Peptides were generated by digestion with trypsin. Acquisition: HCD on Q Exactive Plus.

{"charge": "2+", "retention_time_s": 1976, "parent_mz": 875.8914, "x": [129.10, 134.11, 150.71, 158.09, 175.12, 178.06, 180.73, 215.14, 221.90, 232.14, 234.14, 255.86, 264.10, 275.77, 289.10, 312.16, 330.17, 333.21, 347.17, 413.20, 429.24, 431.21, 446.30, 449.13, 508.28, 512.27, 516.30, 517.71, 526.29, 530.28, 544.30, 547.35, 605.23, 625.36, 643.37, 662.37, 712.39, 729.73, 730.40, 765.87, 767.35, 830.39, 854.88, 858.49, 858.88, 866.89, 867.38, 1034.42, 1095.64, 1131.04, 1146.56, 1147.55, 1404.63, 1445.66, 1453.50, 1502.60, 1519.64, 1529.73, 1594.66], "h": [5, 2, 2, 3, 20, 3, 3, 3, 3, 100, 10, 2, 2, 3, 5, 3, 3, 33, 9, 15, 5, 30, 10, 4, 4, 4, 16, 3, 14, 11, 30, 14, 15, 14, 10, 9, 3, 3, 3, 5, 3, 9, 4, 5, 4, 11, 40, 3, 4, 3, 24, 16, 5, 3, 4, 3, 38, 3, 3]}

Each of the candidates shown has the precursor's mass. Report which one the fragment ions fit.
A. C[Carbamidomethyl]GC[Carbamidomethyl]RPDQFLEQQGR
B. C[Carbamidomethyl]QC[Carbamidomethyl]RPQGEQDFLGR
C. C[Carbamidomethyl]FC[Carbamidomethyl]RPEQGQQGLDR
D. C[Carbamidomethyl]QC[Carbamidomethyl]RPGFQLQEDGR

D = C[Carbamidomethyl]QC[Carbamidomethyl]RPGFQLQEDGR. Count the b and y ions that match: 3 for A, 7 for B, 1 for C and 10 for D.

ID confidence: 0.99
Ions assigned: {"158.09": "y(1)-NH3", "175.12": "y(1)", "232.14": "y(2)", "289.10": "b(2)", "347.17": "y(3)", "449.13": "b(3)", "517.71": "b(8)++", "605.23": "b(4)", "866.89": "precursor-H2O++", "867.38": "precursor-NH3++", "1034.42": "b(8)", "1146.56": "y(10)", "1445.66": "y(12)-NH3", "1502.60": "b(12)-NH3", "1519.64": "b(12)"}